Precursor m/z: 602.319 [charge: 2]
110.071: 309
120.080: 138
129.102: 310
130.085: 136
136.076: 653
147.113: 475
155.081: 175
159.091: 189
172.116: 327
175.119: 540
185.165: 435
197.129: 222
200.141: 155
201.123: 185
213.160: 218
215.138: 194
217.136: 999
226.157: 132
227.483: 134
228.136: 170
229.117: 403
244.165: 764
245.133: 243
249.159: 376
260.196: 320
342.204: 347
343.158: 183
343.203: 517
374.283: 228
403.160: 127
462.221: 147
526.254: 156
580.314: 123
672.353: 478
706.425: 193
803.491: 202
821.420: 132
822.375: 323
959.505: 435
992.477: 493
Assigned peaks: 147.113: y1 +K; 462.221: y4 +EAD; 672.353: y6 +PI; 959.505: y9 +SSL; 245.133: b2 +MI; 129.102: y1-H2O; 130.085: y1-NH3; 217.136: a2; 526.254: int. PIEAD
Candidate: MISSLPIEADK 90%
Mods: none
Elemental formula: C52H90N12O18S
Calculated monoisotopic mass: 1202.6217 Da
Explained intensity: 28%
Backbone bonds with an ion: 4 of 10

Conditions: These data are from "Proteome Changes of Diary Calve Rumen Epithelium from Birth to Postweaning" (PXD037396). Source species: Bos taurus. The sample: strain: Holstein; material: rumen epithelium. Cleaved with trypsin. Spectra from Q Exactive HF, fragmentation method HCD.